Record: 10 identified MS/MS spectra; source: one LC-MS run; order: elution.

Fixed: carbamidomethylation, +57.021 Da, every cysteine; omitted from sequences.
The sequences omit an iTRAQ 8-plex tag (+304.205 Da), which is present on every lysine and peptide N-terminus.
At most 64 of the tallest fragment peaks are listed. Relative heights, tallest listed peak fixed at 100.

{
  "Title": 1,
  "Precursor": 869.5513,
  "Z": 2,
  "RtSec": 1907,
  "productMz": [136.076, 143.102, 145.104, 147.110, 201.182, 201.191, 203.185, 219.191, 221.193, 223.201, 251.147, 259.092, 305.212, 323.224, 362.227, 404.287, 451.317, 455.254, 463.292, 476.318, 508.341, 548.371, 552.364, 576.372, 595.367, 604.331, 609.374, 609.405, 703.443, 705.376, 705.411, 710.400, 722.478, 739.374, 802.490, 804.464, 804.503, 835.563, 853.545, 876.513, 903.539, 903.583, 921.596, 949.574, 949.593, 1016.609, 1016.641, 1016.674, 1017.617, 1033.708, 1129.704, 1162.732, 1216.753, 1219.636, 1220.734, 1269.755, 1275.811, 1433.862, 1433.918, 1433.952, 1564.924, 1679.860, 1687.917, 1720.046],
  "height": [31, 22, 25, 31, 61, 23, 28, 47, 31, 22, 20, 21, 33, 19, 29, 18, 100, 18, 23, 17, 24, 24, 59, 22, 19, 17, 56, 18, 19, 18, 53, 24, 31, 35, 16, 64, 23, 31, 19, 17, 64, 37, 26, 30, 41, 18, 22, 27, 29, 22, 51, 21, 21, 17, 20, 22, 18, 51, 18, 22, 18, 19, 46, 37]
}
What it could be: {"GTLEVVLISAK": "very strong"}
Molecular formula: C65[13C]14H140N18[15N]2O22; Precursor mass error: +1.1 ppm; Matched intensity: 36%; Bond coverage: 10 of 10
Assignments: 451.317 [y1], 722.478 [y4], 835.563 [y5], 1033.708 [y7], 1162.732 [y8], 1275.811 [y9], 362.227 [b1], 576.372 [b3], 705.411 [b4], 804.464 [b5], 903.539 [b6], 1016.641 [b7], 1129.704 [b8], 1216.753 [b9], 1016.674 [y7-NH3], 508.341 [y7-H2O 2+], 1269.755 [b10-H2O], 548.371 [a3], 305.212 [whole tag]

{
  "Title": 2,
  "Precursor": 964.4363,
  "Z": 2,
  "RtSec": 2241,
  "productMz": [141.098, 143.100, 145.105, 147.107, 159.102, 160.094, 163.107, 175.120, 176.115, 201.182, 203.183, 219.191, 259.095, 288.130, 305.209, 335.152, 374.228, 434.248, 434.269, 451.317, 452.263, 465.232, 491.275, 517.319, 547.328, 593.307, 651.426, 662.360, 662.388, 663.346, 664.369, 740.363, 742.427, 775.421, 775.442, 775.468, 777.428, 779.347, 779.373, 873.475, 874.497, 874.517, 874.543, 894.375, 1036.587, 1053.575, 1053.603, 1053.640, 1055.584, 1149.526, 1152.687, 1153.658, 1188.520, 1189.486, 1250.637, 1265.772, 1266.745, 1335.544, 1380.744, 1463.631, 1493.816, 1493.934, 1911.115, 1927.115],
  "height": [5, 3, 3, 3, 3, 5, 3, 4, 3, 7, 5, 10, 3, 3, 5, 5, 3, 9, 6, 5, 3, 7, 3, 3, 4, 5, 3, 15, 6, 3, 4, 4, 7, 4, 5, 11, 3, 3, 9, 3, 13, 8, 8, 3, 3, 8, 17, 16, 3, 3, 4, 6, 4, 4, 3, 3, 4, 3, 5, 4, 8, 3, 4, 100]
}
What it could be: {"CQFYMDMLAECR": "strong"}
Molecular formula: C74[13C]7H126N21[15N]O24S4; Precursor mass error: +9.2 ppm; Matched intensity: 7%; Bond coverage: 7 of 11
Assignments: 175.120 [y1], 335.152 [y2], 779.347 [y6], 894.375 [y7], 1335.544 [y10], 1463.631 [y11], 593.307 [b2], 740.363 [b3]

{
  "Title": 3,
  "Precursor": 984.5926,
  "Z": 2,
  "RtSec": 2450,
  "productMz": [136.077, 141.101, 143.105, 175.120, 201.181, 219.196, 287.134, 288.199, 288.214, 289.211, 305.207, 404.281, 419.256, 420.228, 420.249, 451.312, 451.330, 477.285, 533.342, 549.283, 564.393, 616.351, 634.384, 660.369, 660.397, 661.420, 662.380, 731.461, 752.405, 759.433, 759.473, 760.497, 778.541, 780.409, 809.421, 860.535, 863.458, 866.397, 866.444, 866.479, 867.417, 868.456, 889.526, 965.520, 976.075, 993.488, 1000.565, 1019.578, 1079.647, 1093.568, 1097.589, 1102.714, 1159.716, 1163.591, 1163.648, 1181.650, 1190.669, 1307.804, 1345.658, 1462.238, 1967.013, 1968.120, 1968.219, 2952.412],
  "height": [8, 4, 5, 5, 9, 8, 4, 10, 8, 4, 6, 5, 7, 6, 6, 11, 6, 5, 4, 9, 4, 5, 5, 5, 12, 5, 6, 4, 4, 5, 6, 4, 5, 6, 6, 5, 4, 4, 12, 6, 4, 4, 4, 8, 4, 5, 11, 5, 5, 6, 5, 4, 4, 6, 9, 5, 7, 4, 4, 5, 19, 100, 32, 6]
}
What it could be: {"DEIFGPVQTILK": "strong"}
Molecular formula: C77[13C]14H150N20[15N]2O25; Precursor mass error: +7.8 ppm; Matched intensity: 13%; Bond coverage: 6 of 11
Assignments: 451.312 [y1], 564.393 [y2], 1102.714 [y7], 1159.716 [y8], 420.228 [b1], 549.283 [b2], 809.421 [b4], 866.444 [b5], 976.075 [prec-NH3 2+], 305.207 [whole tag]

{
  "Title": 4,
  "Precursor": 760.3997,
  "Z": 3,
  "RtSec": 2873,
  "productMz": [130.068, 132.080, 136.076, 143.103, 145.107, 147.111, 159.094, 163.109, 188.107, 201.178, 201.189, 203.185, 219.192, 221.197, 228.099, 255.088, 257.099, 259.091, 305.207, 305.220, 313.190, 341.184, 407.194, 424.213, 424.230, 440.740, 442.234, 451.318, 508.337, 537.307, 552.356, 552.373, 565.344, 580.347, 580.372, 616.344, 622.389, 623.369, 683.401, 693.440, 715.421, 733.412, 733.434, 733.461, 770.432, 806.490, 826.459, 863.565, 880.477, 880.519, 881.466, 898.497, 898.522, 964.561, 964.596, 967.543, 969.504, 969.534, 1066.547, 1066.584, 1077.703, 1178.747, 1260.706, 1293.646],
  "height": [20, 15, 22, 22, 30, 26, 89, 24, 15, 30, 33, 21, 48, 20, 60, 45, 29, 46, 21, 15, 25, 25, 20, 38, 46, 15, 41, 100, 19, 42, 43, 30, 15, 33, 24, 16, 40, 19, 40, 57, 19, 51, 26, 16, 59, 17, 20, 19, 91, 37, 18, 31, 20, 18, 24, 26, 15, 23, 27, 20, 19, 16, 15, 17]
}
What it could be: {"IYIEGSLWDGFADGK": "strong"}
Molecular formula: C92[13C]14H159N23[15N]2O30; Precursor mass error: -14.1 ppm; Matched intensity: 24%; Bond coverage: 6 of 14
Assignments: 451.318 [y1], 508.337 [y2], 623.369 [y3], 898.497 [y6], 880.519 [b5], 967.543 [b6], 880.477 [y6-H2O], 881.466 [y6-NH3], 440.740 [y6-H2O 2+], 136.076 [imm(Y)], 159.094 [imm(W)]

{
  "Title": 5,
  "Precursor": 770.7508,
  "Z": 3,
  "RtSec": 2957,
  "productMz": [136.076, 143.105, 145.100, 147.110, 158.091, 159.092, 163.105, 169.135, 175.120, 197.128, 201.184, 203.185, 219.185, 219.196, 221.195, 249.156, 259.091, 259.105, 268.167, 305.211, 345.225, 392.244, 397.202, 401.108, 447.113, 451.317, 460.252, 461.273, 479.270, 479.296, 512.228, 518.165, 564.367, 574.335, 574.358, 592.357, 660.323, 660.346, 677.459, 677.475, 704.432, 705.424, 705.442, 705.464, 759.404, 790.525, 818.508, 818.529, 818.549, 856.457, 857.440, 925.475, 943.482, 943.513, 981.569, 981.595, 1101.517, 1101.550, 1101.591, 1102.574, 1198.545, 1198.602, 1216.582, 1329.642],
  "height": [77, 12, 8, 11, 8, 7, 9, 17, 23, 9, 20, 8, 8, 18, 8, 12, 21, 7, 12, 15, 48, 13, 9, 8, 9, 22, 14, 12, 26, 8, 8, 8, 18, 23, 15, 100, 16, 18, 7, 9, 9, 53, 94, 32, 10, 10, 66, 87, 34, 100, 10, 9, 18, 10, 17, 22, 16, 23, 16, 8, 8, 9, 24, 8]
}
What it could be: {"SSLLLYIDGTSPVAEDIGR": "very strong"}
Molecular formula: C95[13C]7H168N25[15N]O34; Precursor mass error: -5.0 ppm; Matched intensity: 58%; Bond coverage: 15 of 18
Assignments: 175.120 [y1], 345.225 [y3], 460.252 [y4], 660.323 [y6], 759.404 [y7], 856.457 [y8], 943.482 [y9], 1101.550 [y11], 1216.582 [y12], 1329.642 [y13], 392.244 [b1], 479.270 [b2], 592.357 [b3], 705.442 [b4], 818.529 [b5], 981.595 [b6], 158.091 [y1-NH3], 925.475 [y9-H2O], 461.273 [b2-H2O], 574.358 [b3-H2O], 564.367 [a3], 169.135 [PV-CO internal], 197.128 [PV internal], 268.167 [PVA internal], 136.076 [imm(Y)], 305.211 [whole tag]

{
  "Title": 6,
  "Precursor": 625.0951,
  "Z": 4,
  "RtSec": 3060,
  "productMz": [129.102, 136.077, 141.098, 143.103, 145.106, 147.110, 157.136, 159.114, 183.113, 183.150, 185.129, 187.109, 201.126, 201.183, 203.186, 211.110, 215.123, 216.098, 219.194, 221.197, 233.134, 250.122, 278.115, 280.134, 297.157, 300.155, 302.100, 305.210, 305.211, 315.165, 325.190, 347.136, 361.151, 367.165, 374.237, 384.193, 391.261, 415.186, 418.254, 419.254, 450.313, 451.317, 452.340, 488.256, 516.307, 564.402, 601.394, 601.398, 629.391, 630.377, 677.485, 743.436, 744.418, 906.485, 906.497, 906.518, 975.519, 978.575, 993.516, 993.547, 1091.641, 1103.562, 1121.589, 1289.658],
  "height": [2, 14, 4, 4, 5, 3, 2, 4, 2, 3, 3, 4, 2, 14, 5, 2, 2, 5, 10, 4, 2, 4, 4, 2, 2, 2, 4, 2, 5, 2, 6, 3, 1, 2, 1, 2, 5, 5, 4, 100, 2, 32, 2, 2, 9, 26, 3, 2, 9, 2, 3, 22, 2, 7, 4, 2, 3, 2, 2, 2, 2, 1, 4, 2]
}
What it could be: {"NPLNYSQVSVLADDILK": "very strong"}
Molecular formula: C98[13C]14H185N27[15N]2O34; Precursor mass error: -21.4 ppm; Matched intensity: 68%; Bond coverage: 10 of 16
Assignments: 451.317 [y1], 564.402 [y2], 677.485 [y3], 978.575 [y6], 419.254 [b1], 516.307 [b2], 629.391 [b3], 743.436 [b4], 906.497 [b5], 1121.589 [b7], 630.377 [y9-H2O 2+], 975.519 [b6-H2O], 391.261 [a1], 601.398 [a3], 159.114 [VS-CO internal], 185.129 [LA internal], 187.109 [VS internal], 216.098 [SQ internal], 278.115 [NY internal], 297.157 [SQV-H2O internal], 300.155 [LAD internal], 302.100 [ADD internal], 315.165 [SQV internal], 136.077 [imm(Y)], 305.211 [whole tag]

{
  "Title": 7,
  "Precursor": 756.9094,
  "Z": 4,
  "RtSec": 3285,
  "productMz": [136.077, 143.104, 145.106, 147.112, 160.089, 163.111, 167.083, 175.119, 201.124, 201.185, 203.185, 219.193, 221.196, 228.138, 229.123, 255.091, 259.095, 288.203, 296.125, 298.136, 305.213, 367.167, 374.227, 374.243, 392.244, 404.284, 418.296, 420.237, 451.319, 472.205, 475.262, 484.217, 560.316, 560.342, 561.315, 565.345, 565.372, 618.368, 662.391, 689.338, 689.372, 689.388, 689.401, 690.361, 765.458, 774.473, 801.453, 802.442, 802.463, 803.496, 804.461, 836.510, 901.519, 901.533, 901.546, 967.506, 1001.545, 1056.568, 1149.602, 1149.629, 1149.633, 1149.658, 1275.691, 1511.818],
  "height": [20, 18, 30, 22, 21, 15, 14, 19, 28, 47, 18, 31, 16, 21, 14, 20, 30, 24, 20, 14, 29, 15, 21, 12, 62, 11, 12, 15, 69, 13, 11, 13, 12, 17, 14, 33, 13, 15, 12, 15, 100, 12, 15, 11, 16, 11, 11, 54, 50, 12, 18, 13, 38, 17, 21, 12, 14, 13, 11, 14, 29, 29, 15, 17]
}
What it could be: {"SPAELVLNFADLDSVPSEASLNK": "strong"}
Molecular formula: C120[13C]14H218N32[15N]2O44; Precursor mass error: -6.3 ppm; Matched intensity: 31%; Bond coverage: 9 of 22
Assignments: 451.319 [y1], 565.372 [y2], 836.510 [y5], 1149.633 [y8], 392.244 [b1], 560.342 [b3], 689.372 [b4], 802.463 [b5], 901.533 [b6], 374.243 [y4-H2O 2+], 774.473 [a5], 472.205 [PSEAS internal], 305.213 [whole tag]

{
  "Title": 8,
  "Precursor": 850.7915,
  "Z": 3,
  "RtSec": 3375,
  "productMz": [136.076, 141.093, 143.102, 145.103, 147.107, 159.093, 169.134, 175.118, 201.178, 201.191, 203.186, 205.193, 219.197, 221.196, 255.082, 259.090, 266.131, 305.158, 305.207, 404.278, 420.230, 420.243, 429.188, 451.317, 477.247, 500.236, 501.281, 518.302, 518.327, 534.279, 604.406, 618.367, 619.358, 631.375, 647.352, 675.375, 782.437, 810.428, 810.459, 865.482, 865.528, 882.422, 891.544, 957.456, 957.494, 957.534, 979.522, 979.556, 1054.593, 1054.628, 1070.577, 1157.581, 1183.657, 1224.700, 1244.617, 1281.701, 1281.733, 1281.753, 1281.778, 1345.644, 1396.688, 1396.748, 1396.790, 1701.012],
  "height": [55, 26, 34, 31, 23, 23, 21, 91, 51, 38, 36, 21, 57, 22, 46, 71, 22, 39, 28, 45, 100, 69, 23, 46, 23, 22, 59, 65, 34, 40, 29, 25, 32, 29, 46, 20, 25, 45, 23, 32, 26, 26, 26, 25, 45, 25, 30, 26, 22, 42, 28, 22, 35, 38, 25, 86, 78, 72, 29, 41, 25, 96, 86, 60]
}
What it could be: {"VLSFNNLLTSFQHQIDVDR": "strong"}
Molecular formula: C107[13C]7H180N31[15N]O34; Precursor mass error: -0.7 ppm; Matched intensity: 11%; Bond coverage: 7 of 18
Assignments: 175.118 [y1], 1157.581 [y9], 1244.617 [y10], 1345.644 [y11], 404.278 [b1], 604.406 [b3], 979.556 [b6]

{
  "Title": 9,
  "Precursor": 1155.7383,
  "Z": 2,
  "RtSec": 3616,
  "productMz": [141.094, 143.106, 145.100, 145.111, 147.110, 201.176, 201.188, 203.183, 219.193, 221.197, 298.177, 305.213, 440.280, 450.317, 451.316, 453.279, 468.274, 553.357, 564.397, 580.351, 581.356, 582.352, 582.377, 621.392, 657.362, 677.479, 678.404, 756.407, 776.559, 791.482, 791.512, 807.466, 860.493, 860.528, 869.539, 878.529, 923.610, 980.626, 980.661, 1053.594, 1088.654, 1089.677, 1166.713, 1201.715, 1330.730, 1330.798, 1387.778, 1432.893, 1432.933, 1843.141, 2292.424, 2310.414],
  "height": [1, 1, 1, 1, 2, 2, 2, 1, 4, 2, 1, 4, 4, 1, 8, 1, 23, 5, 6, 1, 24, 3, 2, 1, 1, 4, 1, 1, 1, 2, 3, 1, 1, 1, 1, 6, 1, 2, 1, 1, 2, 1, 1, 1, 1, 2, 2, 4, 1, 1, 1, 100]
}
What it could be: {"YLPLSPILEGFVILK": "very strong"}
Molecular formula: C99[13C]14H184N22[15N]2O26; Precursor mass error: +17.2 ppm; Matched intensity: 80%; Bond coverage: 12 of 14
Assignments: 451.316 [y1], 564.397 [y2], 677.479 [y3], 776.559 [y4], 923.610 [y5], 980.661 [y6], 1432.893 [y10], 1843.141 [y14], 468.274 [b1], 581.356 [b2], 678.404 [b3], 791.482 [b4], 878.529 [b5], 1088.654 [b7], 1330.798 [b9], 1387.778 [b10], 860.528 [b5-H2O], 440.280 [a1], 553.357 [a2], 2310.414 [prec], 621.392 [PLSPIL internal]

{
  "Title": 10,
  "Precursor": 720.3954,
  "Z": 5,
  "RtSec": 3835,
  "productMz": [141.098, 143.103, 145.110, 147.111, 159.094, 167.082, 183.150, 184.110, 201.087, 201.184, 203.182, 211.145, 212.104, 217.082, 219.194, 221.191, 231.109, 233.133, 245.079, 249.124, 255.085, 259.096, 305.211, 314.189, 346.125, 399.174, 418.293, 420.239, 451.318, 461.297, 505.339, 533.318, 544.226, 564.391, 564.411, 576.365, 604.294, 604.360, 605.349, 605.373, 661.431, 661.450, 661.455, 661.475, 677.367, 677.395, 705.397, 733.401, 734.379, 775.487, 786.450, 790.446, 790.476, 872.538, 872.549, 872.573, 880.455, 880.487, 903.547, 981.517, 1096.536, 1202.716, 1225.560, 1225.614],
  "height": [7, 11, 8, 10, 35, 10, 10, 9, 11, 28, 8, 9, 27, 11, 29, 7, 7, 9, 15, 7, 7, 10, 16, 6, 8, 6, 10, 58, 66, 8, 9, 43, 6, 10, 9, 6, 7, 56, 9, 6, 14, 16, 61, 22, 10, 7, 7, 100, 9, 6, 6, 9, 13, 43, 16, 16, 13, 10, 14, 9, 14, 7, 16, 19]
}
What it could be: {"DLAEFTDEVAEIIKEDLWPNPLK": "very strong"}
Molecular formula: C144[13C]21H261N36[15N]3O49; Precursor mass error: -9.4 ppm; Matched intensity: 52%; Bond coverage: 9 of 22
Assignments: 451.318 [y1], 661.455 [y3], 872.549 [y5], 420.239 [b1], 533.318 [b2], 604.360 [b3], 733.401 [b4], 981.517 [b6], 1096.536 [b7], 576.365 [a3], 183.150 [PL-CO internal], 201.087 [AE internal], 211.145 [PL internal], 212.104 [PN internal], 217.082 [TD internal], 249.124 [FT internal], 346.125 [TDE internal], 159.094 [imm(W)], 305.211 [whole tag]

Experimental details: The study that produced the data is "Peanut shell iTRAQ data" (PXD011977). Origin (species): Arachis hypogaea. Sample details: run type: fraction series; material: shell; extract: high-pH reversed-phase peptide fraction; itraq channels: mixed treatment conditions. Enzyme: trypsin. What were the spectra measured on? TripleTOF 5600.